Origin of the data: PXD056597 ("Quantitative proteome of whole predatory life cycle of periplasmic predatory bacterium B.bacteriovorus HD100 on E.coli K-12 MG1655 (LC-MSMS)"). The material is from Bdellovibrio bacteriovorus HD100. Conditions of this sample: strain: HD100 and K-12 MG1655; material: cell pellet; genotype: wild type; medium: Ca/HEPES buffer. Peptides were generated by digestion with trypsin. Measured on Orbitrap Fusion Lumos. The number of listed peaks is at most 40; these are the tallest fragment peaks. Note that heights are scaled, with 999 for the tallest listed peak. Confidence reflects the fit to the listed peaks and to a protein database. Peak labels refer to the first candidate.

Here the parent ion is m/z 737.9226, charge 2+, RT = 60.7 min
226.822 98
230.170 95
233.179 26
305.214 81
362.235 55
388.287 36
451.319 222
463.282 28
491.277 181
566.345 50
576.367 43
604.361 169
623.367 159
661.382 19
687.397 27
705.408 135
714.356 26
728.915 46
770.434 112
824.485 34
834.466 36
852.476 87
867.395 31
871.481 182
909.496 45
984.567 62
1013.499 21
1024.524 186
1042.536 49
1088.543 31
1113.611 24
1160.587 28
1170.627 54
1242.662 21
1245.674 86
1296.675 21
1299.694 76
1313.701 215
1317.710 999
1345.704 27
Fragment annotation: 451.319 is y1; 566.345 is y2; 623.367 is y3; 770.434 is y4; 871.481 is y5; 984.567 is y6; 1113.611 is y7; 362.235 is b1; 491.277 is b2; 604.361 is b3; 705.408 is b4; 852.476 is b5; 909.496 is b6; 1024.524 is b7; 687.397 is b4-18; 834.466 is b5-18; 463.282 is a2; 576.367 is a3; 824.485 is a5; 728.915 is prec-18(2+); 305.214 is whole tag
Rank 1: [+304.2071]-GEITFGDK[+304.2071], probability 99%
Modified residues: a TMTpro tag on the N-terminus and a TMTpro tag on K8
Formula: C54[13C]14H109N11[15N]4O20
Explained intensity: 50%
From protein: Serine protease, subtilase family (Bd2269, Q6MKV8)
Position in protein: 404-411
Residues the ladder does not order: none